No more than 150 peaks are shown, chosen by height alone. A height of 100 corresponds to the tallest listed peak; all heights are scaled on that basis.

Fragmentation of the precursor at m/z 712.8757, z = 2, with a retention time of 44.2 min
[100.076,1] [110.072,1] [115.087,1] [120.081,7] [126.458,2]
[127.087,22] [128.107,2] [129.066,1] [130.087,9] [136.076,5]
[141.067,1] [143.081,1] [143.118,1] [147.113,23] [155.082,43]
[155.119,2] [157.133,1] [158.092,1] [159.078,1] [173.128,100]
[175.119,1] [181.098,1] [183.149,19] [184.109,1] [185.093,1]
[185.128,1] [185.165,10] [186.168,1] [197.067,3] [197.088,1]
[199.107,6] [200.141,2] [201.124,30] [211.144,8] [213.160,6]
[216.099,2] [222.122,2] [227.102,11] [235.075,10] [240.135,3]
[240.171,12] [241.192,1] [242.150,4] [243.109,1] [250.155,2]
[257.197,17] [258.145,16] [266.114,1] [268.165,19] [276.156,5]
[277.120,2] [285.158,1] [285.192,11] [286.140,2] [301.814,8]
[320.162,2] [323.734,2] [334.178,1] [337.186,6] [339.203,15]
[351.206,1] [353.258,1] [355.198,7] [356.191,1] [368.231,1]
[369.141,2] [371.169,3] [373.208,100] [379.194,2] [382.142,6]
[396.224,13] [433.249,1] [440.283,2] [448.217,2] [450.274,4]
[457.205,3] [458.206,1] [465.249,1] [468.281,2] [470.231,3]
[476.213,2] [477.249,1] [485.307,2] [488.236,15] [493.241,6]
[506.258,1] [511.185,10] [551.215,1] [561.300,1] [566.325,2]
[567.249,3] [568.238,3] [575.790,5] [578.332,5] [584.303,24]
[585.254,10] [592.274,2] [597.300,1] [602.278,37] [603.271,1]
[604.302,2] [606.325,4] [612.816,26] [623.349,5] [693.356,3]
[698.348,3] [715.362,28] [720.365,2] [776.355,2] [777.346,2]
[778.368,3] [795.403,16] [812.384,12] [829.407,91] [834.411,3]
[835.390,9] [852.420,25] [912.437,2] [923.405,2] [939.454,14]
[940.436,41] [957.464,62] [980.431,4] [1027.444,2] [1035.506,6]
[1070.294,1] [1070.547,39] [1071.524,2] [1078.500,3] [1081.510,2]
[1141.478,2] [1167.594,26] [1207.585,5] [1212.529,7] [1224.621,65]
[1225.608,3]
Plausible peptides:
  SIGPLQNLNDPEK (0.99)
Mods: none
Calculated monoisotopic mass: 1423.7307 Da
Matched intensity: 77%
Bond coverage: 11 of 12
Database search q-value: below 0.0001
Precursor neutral mass: 1423.737 Da
Order taken from the database: S1-I2
Labelled peaks:
a2 173.128
y3 373.208
y7 829.407
y11 1224.621
y8 957.464
internal GP 155.082
y8-NH3 940.436
y9 1070.547
y5 602.278
b2 201.124
y6 715.362
y10 1167.594
y11++ 612.816
y10++ 584.303
y1 147.113
internal GP-CO 127.087
internal PL-CO 183.149
internal IGP 268.165
b3 258.145
y4 488.236
internal PLQ 339.203
y8-H2O 939.454
internal GPLQ 396.224
y7-NH3 812.384
internal PE 227.102
y5-NH3 585.254
y1-NH3 130.087
internal PL 211.144
b4 355.198
b4-H2O 337.186
internal PE-CO 199.107
b10-NH3 1035.506
y11-NH3 1207.585
y10-NH3++ 575.790
b6-H2O 578.332
y2 276.156
internal LQ 242.150
b5-H2O 450.274
internal NLND 457.205
b7-NH3 693.356
b3-H2O 240.135
internal PLQNL 566.325
b5 468.281
a5 440.283
y11-NH3++ 604.302
internal LQN 356.191
internal QN 243.109
internal NLND 13C 458.206

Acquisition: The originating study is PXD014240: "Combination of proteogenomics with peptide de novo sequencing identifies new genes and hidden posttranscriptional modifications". The sample under study is from Sordaria macrospora. The sample: strain: R19027 (wild type); genotype: wild type; genome: PRJNA391581; material: mycelium; time: 7 days; medium: BMM liquid medium; method: trypsin digestion, pH 8. Enzyme: trypsin.